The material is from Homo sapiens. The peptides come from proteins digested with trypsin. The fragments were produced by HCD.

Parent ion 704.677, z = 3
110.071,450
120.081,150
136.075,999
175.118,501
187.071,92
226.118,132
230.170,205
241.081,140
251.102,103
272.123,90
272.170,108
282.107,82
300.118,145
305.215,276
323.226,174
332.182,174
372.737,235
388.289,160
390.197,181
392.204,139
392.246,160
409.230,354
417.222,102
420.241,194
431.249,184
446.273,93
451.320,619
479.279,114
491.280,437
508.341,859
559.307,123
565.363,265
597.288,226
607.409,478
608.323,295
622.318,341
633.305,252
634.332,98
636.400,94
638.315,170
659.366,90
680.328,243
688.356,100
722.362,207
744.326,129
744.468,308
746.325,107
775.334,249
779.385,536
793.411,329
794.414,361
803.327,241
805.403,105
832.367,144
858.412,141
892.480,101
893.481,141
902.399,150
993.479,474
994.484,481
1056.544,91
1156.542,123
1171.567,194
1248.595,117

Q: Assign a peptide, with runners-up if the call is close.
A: [+304.2071]-SSENGVDYVIM[+15.9949]GMPHR
Certainty: fairly high

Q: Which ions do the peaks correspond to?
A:
m/z 136.08: immonium Y
m/z 779.39: b5
m/z 175.12: y1
m/z 994.48: b7 M+1
m/z 993.48: b7
m/z 110.07: immonium H
m/z 409.23: y3
m/z 793.41: y7-CH4SO
m/z 608.32: b3
m/z 305.22: tag ion
m/z 680.33: y6-CH4SO
m/z 597.29: y5
m/z 722.36: b4
m/z 392.25: b1
m/z 392.20: y3-NH3
m/z 744.33: y6
m/z 1156.54: b8
m/z 479.28: b2
m/z 892.48: y8-CH4SO
m/z 272.12: internal GVD

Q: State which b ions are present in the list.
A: b1, b2, b3, b4, b5, b7 and b8.

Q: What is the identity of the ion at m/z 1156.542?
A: The peak at m/z 1156.542 comes from b8, that is, the first 8 residues (SSENGVDY), charge 1+.